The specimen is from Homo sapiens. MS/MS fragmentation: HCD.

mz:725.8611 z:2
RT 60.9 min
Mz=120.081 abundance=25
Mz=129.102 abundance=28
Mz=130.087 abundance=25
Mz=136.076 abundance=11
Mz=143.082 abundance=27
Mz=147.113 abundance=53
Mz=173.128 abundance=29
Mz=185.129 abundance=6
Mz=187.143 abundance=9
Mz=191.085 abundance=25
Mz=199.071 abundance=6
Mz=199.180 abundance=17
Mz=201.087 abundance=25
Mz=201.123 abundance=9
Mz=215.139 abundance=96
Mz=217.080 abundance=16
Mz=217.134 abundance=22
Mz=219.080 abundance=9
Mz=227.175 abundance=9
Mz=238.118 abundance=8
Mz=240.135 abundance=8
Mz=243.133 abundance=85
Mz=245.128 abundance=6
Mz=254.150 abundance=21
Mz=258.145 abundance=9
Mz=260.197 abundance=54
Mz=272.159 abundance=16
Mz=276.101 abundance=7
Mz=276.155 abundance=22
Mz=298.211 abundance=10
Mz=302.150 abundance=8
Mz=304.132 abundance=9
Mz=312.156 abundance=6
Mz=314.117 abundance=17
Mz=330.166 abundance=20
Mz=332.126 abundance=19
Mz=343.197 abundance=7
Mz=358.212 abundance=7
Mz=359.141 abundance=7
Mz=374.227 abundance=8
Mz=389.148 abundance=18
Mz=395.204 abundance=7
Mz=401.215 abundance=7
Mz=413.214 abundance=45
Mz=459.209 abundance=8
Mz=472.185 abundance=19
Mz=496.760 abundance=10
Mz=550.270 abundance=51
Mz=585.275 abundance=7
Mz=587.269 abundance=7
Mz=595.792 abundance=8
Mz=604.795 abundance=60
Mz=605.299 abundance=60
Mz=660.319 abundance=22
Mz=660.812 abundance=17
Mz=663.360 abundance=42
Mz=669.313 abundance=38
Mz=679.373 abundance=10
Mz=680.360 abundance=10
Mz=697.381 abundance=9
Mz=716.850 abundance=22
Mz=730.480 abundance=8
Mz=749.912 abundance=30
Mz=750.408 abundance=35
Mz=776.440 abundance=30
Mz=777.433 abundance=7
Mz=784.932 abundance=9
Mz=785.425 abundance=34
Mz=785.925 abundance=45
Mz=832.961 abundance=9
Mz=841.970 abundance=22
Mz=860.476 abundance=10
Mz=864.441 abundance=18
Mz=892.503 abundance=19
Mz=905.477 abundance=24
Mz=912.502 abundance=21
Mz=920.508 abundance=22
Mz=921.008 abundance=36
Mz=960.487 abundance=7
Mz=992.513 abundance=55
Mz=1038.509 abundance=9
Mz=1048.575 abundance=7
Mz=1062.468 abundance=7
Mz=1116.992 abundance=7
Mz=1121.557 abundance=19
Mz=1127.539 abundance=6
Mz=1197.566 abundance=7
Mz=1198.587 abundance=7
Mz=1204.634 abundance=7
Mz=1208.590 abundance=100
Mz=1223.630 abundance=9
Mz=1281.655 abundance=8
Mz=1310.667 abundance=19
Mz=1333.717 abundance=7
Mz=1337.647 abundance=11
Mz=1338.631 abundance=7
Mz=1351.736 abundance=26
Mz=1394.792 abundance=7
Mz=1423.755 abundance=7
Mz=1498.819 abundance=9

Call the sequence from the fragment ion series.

The precursor sits at m/z 725.8611 with charge 2+, so the neutral mass is 1449.708 Da.

Reading the y ions from the C-terminus, with water plus a proton (19.018) as the start:
y1 147.113: +128.095 = K
y2 276.155: +129.042 = E
y3 413.214: +137.059 = H
y4 550.270: +137.056 = H
y5 663.360: +113.090 = L/I
y6 776.440: +113.080 = L/I
y7 905.477: +129.037 = E
y8 992.513: +87.036 = S
y9 1121.557: +129.044 = E
y10 1208.590: +87.033 = S
Remaining mass between the last y ion and MH+: 242.12 = a mass that would fit E + L/I, or K + N

With a proton (1.007) as the starting point, the b ladder from the N-terminus reads:
b2 243.133: +242.126 = a mass that would fit E + L/I, or K + N
b3 330.166: +87.033 = S
b4 459.209: +129.043 = E
b ion 1038.509: +579.300 = a gap that this step does not resolve
The whole peptide (MH+ - H2O) lies 394.20 above the last b ion, matching a gap that this step does not resolve

What the steps support is <gap 242.126>SESELLHHEK; they leave the rest open. Leu and Ile weigh the same, so both are written L.

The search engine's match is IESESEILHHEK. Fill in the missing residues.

Gap 242.126 -> IE (242.127)
Calculated mass 1449.710 Da; observed 1449.708 Da.

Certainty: 0.99
Annotation:
147.113: y1
276.155: y2
413.214: y3
550.270: y4
663.360: y5
776.440: y6
905.477: y7
992.513: y8
496.760: y8++
1121.557: y9
1208.590: y10
604.795: y10++
669.313: y11++
243.133: b2
330.166: b3
459.209: b4
1038.509: b9
129.102: y1-H2O
130.087: y1-NH3
258.145: y2-H2O
395.204: y3-H2O
595.792: y10-H2O++
660.319: y11-H2O++
660.812: y11-NH3++
312.156: b3-H2O
215.139: a2
716.850: prec-H2O++
199.071: int. ES-H2O
199.180: int. IL-CO
217.080: int. ES
227.175: int. IL
605.299: y10++ 13C